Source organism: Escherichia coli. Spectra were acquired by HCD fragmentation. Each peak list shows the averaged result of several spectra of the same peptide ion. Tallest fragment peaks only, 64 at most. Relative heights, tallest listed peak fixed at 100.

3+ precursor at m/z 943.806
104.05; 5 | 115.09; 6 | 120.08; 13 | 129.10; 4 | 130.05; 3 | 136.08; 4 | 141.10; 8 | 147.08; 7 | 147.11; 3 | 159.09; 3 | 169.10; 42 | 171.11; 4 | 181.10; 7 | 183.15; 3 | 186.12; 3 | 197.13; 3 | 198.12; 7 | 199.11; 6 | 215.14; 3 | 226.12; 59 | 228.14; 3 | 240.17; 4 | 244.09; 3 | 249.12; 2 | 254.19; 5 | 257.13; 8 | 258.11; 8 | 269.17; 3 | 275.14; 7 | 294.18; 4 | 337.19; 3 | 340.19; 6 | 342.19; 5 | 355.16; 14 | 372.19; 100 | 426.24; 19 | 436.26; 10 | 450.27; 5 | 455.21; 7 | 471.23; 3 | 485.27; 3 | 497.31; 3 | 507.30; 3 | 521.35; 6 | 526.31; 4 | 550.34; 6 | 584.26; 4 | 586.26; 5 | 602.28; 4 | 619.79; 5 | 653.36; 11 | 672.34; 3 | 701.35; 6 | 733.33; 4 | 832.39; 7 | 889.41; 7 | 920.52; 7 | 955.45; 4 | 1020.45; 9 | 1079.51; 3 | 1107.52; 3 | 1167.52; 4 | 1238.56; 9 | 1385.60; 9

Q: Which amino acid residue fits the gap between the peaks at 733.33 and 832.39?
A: The interval measures 99.06 and matches valine (V), residue mass 99.07.

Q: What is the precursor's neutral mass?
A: It is 2828.396 Da, since (m/z − 1.00728) × 3 gives that value.

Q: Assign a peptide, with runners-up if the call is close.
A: MPLEDFVGMFAM[Oxidation]PTLNVPAVPAIPQQ
How sure: 0.99

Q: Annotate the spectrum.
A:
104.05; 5 [imm. M] | 115.09; 6 [none] | 120.08; 13 [imm. F] | 129.10; 4 [none] | 130.05; 3 [y1-NH3+] | 136.08; 4 [none] | 141.10; 8 [internal PA-CO] | 147.08; 7 [y1+] | 147.11; 3 [none] | 159.09; 3 [none] | 169.10; 42 [internal PA] | 171.11; 4 [internal AV] | 181.10; 7 [internal PT-H2O] | 183.15; 3 [none] | 186.12; 3 [none] | 197.13; 3 [internal VP] | 198.12; 7 [internal PQ-CO] | 199.11; 6 [internal PT] | 215.14; 3 [internal TL] | 226.12; 59 [internal PQ] | 228.14; 3 [internal LN] | 240.17; 4 [none] | 244.09; 3 [none] | 249.12; 2 [none] | 254.19; 5 [none] | 257.13; 8 [y2-H2O+] | 258.11; 8 [y2-NH3+] | 269.17; 3 [none] | 275.14; 7 [y2+] | 294.18; 4 [none] | 337.19; 3 [none] | 340.19; 6 [internal PLE] | 342.19; 5 [b3+] | 355.16; 14 [y3-NH3+] | 372.19; 100 [y3+] | 426.24; 19 [internal PTLN] | 436.26; 10 [internal PAVPA] | 450.27; 5 [none] | 455.21; 7 [internal PLED] | 471.23; 3 [b4+] | 485.27; 3 [y4+] | 497.31; 3 [none] | 507.30; 3 [internal PAIPQ] | 521.35; 6 [none] | 526.31; 4 [none] | 550.34; 6 [none] | 584.26; 4 [none] | 586.26; 5 [b5+] | 602.28; 4 [internal PLEDF] | 619.79; 5 [none] | 653.36; 11 [y6+] | 672.34; 3 [none] | 701.35; 6 [internal PLEDFV] | 733.33; 4 [b6+] | 832.39; 7 [b7+] | 889.41; 7 [b8+] | 920.52; 7 [y9+] | 955.45; 4 [none] | 1020.45; 9 [b9+] | 1079.51; 3 [none] | 1107.52; 3 [none] | 1167.52; 4 [b10+] | 1238.56; 9 [b11+] | 1385.60; 9 [b12+]

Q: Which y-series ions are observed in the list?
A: y1, y2, y3, y4, y6 and y9.

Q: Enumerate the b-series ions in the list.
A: b3, b4, b5, b6, b7, b8, b9, b10, b11 and b12.

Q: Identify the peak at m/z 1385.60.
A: The ion b12+ gives the peak at m/z 1385.60; it corresponds to the first 12 residues (MPLEDFVGMFAM), charge 1+.